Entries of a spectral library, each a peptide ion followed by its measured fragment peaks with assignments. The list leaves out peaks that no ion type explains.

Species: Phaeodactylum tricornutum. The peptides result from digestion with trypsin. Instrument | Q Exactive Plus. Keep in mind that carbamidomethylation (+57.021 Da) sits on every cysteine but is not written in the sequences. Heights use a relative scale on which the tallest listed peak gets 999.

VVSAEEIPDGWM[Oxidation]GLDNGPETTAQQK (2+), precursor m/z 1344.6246
199.143(162) <b(2)>
258.144(161) <y(2)-NH3>
259.091(216) <internal EE>
270.108(122) <internal PDG>
275.171(135) <y(2)>
288.117(248) <internal SAE>
330.128(190) <internal AEE>
339.201(110) <b(4)-H2O>
372.175(163) <internal EEI>
385.219(109) <y(3)-H2O>
386.202(153) <y(3)-NH3>
387.186(207) <internal VSAE>
403.227(151) <y(3)>
417.160(588) <internal SAEE>
456.187(61) <internal PDGW>
468.243(101) <b(5)-H2O>
474.263(270) <y(4)>
486.253(245) <b(5)>
575.313(242) <y(5)>
587.301(111) <a(6)>
597.286(217) <b(6)-H2O>
615.297(844) <b(6)>
676.363(245) <y(6)>
728.382(233) <b(7)>
902.456(375) <y(8)>
959.478(501) <y(9)>
972.434(60) <y(18)-NH3²⁺>
980.934(254) <y(18)²⁺>
981.438(387) <y(18)²⁺ iso1>
1037.481(60) <y(19)²⁺>
1056.497(125) <y(10)-NH3>
1073.517(583) <y(10)>
1171.511(78) <y(11)-NH3>
1188.548(269) <y(11)>
1358.646(350) <y(13)>
1505.697(141) <y(14)>
1684.785(178) <y(16)-CH4SO>
1748.772(211) <y(16)>
1896.871(620) <y(18)-CH4SO>
1942.866(105) <y(18)-H2O>
1943.845(248) <y(18)-NH3>
1960.879(999) <y(18)>
Conf.: almost certain, 99%

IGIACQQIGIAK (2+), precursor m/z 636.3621
101.071(359) <imm(Q)>
129.102(999) <y(1)-H2O>
130.086(441) <y(1)-NH3>
143.118(332) <a(2)>
147.112(529) <y(1)>
171.112(309) <b(2)>
200.139(119) <y(2)-H2O>
201.123(242) <y(2)-NH3>
218.149(221) <y(2)>
284.196(108) <b(3)>
388.257(186) <y(4)>
501.338(134) <y(5)>
917.483(217) <y(8)>
988.527(277) <y(9)>
Conf.: almost certain, 99%

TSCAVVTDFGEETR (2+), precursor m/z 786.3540
120.081(52) <imm(F)>
133.043(438) <imm(C(cam))>
143.118(69) <internal AV-CO>
161.091(62) <a(2)>
171.112(52) <internal AV>
175.119(121) <y(1)>
189.087(92) <b(2)>
199.144(39) <internal VV>
201.123(47) <internal VT>
204.080(87) <internal CA-CO>
232.075(192) <internal CA>
248.069(54) <internal SC>
270.180(53) <internal AVV>
276.166(171) <y(2)>
319.106(112) <internal SCA>
331.106(137) <b(3)-H2O>
331.142(241) <internal CAV>
349.117(117) <b(3)>
402.143(86) <b(4)-H2O>
405.208(65) <y(3)>
418.174(56) <internal SCAV>
420.153(258) <b(4)>
491.227(74) <a(5)>
501.212(101) <b(5)-H2O>
519.222(141) <b(5)>
591.271(122) <y(5)>
600.279(32) <b(6)-H2O>
738.340(542) <y(6)>
853.366(212) <y(7)>
954.414(742) <y(8)>
1036.456(33) <y(9)-NH3>
1053.483(999) <y(9)>
1152.551(399) <y(10)>
1223.586(242) <y(11)>
1383.619(55) <y(12)>
Conf.: almost certain, 99%

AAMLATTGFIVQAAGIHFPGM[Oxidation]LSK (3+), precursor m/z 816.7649
234.145(167) <y(2)>
274.122(999) <b(3)>
306.144(316) <internal TGF>
316.169(246) <internal AML>
318.181(226) <internal GFI>
359.210(160) <a(4)>
387.206(313) <b(4)>
407.193(157) <internal TTGF>
419.227(142) <internal TGFI>
584.340(556) <y(6)-CH4SO>
648.338(925) <y(6)>
704.389(129) <y(14)-CH4SO²⁺>
731.407(188) <y(7)-CH4SO>
736.391(193) <y(14)²⁺>
792.928(112) <y(15)²⁺>
795.406(348) <y(7)>
868.462(270) <y(8)-CH4SO>
894.976(114) <y(17)²⁺>
895.480(149) <y(17)²⁺ iso1>
932.466(425) <y(8)>
1038.574(204) <y(10)-CH4SO>
1102.573(312) <y(10)>
1109.616(230) <y(11)-CH4SO>
1173.609(330) <y(11)>
1180.642(238) <y(12)-CH4SO>
1244.646(393) <y(12)>
1308.704(167) <y(13)-CH4SO>
1372.702(220) <y(13)>
1407.776(221) <y(14)-CH4SO>
1471.773(285) <y(14)>
Conf.: almost certain, 99%

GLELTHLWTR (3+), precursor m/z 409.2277
86.096(916) <imm(L/I)>
102.055(80) <imm(E)>
110.071(285) <imm(H)>
112.086(15) <imm(R-NH3)>
143.117(999) <a(2)>
158.091(37) <y(1)-NH3>
159.090(20) <imm(W)>
171.111(145) <b(2)>
175.118(230) <y(1)>
187.142(53) <internal LT-CO>
197.127(66) <internal LT-H2O>
215.137(215) <internal LT>
223.153(48) <internal HL-CO>
225.122(32) <internal LE-H2O>
239.112(99) <internal TH>
243.131(51) <internal LE>
251.148(71) <internal HL>
259.138(47) <y(2)-NH3>
276.165(81) <y(2)>
334.184(16) <internal LTH-H2O>
352.196(46) <internal LTH>
356.695(217) <y(5)²⁺>
407.219(88) <y(6)²⁺>
445.214(36) <y(3)-NH3>
462.241(270) <y(3)>
463.759(43) <y(7)²⁺>
481.237(14) <internal ELTH>
519.273(99) <y(8)-H2O²⁺>
575.325(349) <y(4)>
712.380(144) <y(5)>
813.428(106) <y(6)>
Conf.: almost certain, 99%

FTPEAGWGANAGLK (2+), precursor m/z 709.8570
102.055(67) <imm(E)>
120.080(403) <imm(F)>
129.102(207) <y(1)-H2O>
130.086(108) <y(1)-NH3>
143.117(81) <internal GL-CO>
147.112(185) <y(1)>
159.091(101) <imm(W)>
171.112(35) <internal GL>
173.091(50) <internal EA-CO>
181.096(53) <internal TP-H2O>
199.107(781) <internal TP>
201.087(41) <internal EA>
209.091(38) <internal PE-H2O>
221.128(530) <a(2)>
227.102(999) <internal PE>
243.108(51) <internal GAN>
249.122(167) <b(2)>
260.196(69) <y(2)>
298.138(433) <internal PEA>
314.144(35) <internal GANA>
317.217(145) <y(3)>
355.160(122) <internal PEAG>
388.254(138) <y(4)>
485.270(43) <y(5)-NH3>
502.297(154) <y(5)>
541.236(65) <internal PEAGW>
573.334(120) <y(6)>
576.791(74) <y(12)-H2O²⁺>
585.796(521) <y(12)²⁺>
630.354(624) <y(7)>
816.433(246) <y(8)>
873.453(591) <y(9)>
927.466(40) <y(10)-NH3>
944.491(896) <y(10)>
1055.523(63) <y(11)-H2O>
1073.534(315) <y(11)>
1170.585(327) <y(12)>
Conf.: almost certain, 99%